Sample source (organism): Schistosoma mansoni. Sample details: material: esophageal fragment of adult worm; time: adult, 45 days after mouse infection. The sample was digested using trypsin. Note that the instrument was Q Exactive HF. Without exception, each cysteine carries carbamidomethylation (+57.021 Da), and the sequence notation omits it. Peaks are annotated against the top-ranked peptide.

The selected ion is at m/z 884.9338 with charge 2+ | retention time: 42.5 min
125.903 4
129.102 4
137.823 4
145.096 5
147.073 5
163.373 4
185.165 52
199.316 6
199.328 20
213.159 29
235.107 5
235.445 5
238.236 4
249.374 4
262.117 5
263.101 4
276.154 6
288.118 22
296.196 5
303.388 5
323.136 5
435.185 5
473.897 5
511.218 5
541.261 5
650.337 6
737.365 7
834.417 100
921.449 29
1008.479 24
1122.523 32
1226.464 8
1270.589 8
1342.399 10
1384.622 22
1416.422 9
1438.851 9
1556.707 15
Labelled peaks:
276.15	y2 +EK
650.34	y6
737.37	y7 +S
834.42	y8 +P
921.45	y9 +S
1008.48	y10 +S
1122.52	y11 +N
1384.62	y13 +DF
1556.71	y15 +TA
213.16	b2 +IV
129.10	y1-H2O
296.20	b3-H2O
185.17	a2
235.11	int(DF-CO)
262.12	int(FN)
263.10	int(DF)
288.12	int(TAD)
435.19	int(TADF)
Candidate: IVTADFNSSPSSSSIEK
Reliability: 0.99
Lower-ranked matches: nothing close
Modifications: none; Chemical formula: C75H121N19O30; Calculated monoisotopic mass: 1767.8527 Da; Precursor error: +0.2 ppm; Intensity explained: 74%; Bonds covered: 9 of 16; Order not shown by the fragments: I1-V2, T3-A4, D5-F6, S12-I15, E16-K17